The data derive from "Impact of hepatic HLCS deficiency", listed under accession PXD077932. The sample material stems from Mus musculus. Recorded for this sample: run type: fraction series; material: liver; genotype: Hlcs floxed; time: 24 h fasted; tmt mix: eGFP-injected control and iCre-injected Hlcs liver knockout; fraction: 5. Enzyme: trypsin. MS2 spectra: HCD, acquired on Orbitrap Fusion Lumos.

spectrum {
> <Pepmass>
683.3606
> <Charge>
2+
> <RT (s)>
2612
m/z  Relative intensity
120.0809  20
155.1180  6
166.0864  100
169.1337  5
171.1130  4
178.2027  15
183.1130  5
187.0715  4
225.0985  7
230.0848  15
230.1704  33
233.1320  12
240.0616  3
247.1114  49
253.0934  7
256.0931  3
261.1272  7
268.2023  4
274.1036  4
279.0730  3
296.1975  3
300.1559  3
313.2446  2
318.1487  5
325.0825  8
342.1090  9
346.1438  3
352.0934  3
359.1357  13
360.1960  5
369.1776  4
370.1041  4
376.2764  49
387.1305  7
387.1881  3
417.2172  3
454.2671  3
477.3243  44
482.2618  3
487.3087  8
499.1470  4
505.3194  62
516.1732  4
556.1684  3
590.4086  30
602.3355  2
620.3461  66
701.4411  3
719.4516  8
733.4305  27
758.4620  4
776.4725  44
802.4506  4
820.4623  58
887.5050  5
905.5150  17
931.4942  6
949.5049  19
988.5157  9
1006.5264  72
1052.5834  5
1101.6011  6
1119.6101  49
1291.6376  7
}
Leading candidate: VM(ox)IGESIDEK(tmt) (confident, 99%)
Modified residues: oxidation on M2 and a TMT 6/10/11-plex tag on K10; Monoisotopic mass: 1364.7060 Da; Mass error: +0.5 ppm; Matched intensity: 58%; Cleavages seen: 8 of 9; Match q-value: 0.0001; From protein: Carbamoyl-phosphate synthase [ammonia], mitochondrial (Cps1, Q8C196); Position in protein: 1282-1291; Protein's organism: Mus musculus; Neutral mass: 1364.707 Da; Order not shown by the fragments: V1-M2
Explained peaks:
376.2764,y1
505.3194,y2
620.3461,y3
733.4305,y4
820.4623,y5
949.5049,y6
1006.5264,y7
1119.6101,y8
247.1114,b2
360.1960,b3
417.2172,b4
487.3087,y2-H2O
602.3355,y3-H2O
802.4506,y5-H2O
931.4942,y6-H2O
988.5157,y7-H2O
1101.6011,y8-H2O
183.1130,b2-CH4SO
296.1975,b3-CH4SO
482.2618,b5-CH4SO
171.1130,internal IG
187.0715,internal GE
233.1320,internal M(ox)I-CO
256.0931,internal GES-H2O
261.1272,internal M(ox)I
274.1036,internal GES
300.1559,internal IGE
318.1487,internal M(ox)IG
387.1881,internal IGES
230.1704,tag ion